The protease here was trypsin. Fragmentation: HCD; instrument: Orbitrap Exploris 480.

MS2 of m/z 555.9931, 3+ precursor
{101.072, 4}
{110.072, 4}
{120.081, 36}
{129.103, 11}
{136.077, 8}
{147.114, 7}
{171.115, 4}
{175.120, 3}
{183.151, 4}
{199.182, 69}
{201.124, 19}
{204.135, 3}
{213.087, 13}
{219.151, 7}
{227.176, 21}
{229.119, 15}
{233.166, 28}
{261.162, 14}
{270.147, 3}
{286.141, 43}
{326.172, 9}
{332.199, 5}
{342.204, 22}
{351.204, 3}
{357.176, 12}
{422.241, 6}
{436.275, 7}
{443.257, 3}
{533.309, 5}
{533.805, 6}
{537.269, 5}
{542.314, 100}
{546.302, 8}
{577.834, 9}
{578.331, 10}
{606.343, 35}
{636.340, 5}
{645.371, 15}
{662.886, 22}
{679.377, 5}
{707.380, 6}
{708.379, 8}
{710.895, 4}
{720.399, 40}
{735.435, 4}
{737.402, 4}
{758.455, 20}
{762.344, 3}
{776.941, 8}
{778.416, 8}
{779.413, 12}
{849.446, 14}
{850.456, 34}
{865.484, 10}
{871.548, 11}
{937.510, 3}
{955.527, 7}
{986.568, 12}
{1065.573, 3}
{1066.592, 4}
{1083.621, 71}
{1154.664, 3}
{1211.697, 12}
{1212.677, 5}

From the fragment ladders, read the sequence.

For precursor m/z 555.9931 and charge 3+: neutral mass 1664.957 Da.

Beginning at water plus a proton (19.018), read the y ions from the C-terminus:
y1 147.114: +128.096 = K
y? 546.302: +399.188 = a gap (residues unknown)
y? 645.371: +99.069 = V
y? 758.455: +113.084 = L/I
y? 871.548: +113.093 = L/I
y? 986.568: +115.020 = D
y? 1083.621: +97.053 = P
y? 1154.664: +71.043 = A
From the last y ion to the intact peptide (MH+): 511.30 = a gap (residues unknown)

The b series is read from the N-terminus and starts from a proton (1.007):
b2 227.176: +226.169 = a mass that would fit L/I + L/I
b3 342.204: +115.028 = D

Joining the ladders at b 342.204 and y 1154.664: 170.10 = a gap that may be A + V, or G + L/I (this step gives no order)

These singly charged ions give only part of the sequence: [226.169]D[170.10]APDLLV[399.188]K. L = Leu or Ile.

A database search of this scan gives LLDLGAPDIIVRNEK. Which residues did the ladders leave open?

Gap 226.169 -> LL (226.168)
Gap 170.10 -> LG (170.106)
Gap 399.188 -> RNE (399.187)
Peptide mass: 1664.946 Da (calculated).

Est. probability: 99%
Matched peaks: 129.103 is y1-H2O | 147.114 is y1 | 171.115 is int(LG) | 199.182 is a2 | 201.124 is int(LD-CO) | 213.087 is int(PD) | 227.176 is b2 | 229.119 is int(LD) | 286.141 is int(DLG) | 326.172 is int(PDI) | 342.204 is b3 | 357.176 is int(DLGA) | 436.275 is y7^2 | 533.309 is y9-H2O^2 | 533.805 is y9-NH3^2 | 542.314 is y9^2 | 546.302 is y4 | 577.834 is y10^2 | 578.331 is y10^2 M+1 | 606.343 is y11^2 | 645.371 is y5 | 662.886 is y12^2 | 720.399 is y13^2 | 758.455 is y6 | 776.941 is y14^2 | 871.548 is y7 | 986.568 is y8 | 1066.592 is y9-NH3 | 1083.621 is y9 | 1154.664 is y10
Likely also present: FLAAAVDAFGK, charge 2, m/z 555.31; its peaks: 204.135 is y2 | 261.162 is b2 | 332.199 is b3 | 351.204 is y3 | 422.241 is y4 | 537.269 is y5 | 636.340 is y6 | 707.380 is y7 | 778.416 is y8 | 849.446 is y9